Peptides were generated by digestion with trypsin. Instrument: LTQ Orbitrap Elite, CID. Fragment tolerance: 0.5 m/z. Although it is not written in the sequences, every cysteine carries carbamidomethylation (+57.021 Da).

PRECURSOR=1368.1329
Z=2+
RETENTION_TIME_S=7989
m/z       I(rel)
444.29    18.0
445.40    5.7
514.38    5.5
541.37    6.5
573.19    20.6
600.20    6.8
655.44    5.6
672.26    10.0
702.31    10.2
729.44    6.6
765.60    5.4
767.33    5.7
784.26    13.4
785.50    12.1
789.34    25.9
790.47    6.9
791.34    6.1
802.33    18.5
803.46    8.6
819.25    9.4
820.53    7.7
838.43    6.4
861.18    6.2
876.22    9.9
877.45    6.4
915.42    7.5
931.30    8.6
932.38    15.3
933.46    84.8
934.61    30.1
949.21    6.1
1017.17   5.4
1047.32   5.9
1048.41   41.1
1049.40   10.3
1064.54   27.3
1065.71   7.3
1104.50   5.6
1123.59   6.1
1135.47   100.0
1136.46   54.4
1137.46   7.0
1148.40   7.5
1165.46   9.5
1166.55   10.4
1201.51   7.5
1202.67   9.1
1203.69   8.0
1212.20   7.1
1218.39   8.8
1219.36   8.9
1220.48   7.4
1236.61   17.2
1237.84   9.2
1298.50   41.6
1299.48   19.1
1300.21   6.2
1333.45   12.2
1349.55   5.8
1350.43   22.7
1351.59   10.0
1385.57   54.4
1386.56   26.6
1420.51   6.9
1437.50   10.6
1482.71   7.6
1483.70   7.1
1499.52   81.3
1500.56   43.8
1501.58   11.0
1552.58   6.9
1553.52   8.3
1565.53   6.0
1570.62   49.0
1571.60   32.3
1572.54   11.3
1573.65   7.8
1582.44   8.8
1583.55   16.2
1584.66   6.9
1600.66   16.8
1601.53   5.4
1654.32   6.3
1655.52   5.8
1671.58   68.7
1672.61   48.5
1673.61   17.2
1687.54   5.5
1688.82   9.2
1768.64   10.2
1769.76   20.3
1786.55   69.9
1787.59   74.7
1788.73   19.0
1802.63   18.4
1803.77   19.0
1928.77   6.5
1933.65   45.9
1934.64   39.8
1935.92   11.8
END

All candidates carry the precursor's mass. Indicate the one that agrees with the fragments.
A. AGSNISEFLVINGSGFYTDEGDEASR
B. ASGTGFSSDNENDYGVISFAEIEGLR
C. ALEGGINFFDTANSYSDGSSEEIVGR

C
In terms of matched b and y ions, the counts are 2 for A, 3 for B and 28 for C.

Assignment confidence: 99%
Ion assignments:
mz,ion
444.29,y4
445.40,y4 iso1
541.37,b6
573.19,y5
655.44,b7
702.31,y6
784.26,b8-H2O
789.34,y7
790.47,y7 iso1
802.33,b8
803.46,b8 iso1
876.22,y8
915.42,y9-H2O
931.30,b9-H2O
932.38,b9-NH3
933.46,y9
934.61,y9 iso1
949.21,b9
1047.32,b10-NH3
1048.41,y10
1049.40,y10 iso1
1064.54,b10
1065.71,b10 iso1
1135.47,y11
1136.46,y11 iso1
1148.40,b11-NH3
1165.46,b11
1202.67,y23-H2O++
1218.39,b12-H2O
1219.36,b12-NH3
1220.48,b12-NH3 iso1
1236.61,b12
1298.50,y12
1299.48,y12 iso1
1333.45,b13-NH3
1350.43,b13
1351.59,b13 iso1
1385.57,y13
1386.56,y13 iso1
1420.51,b14-NH3
1437.50,b14
1499.52,y14
1500.56,y14 iso1
1552.58,y15-H2O
1553.52,y15-NH3
1570.62,y15
1571.60,y15 iso1
1583.55,b15-NH3
1584.66,b15-NH3 iso1
1600.66,b15
1601.53,b15 iso1
1671.58,y16
1672.61,y16 iso1
1687.54,b16
1768.64,y17-H2O
1769.76,y17-NH3
1786.55,y17
1787.59,y17 iso1
1802.63,b17
1803.77,b17 iso1
1928.77,b19-H2O
1933.65,y18
1934.64,y18 iso1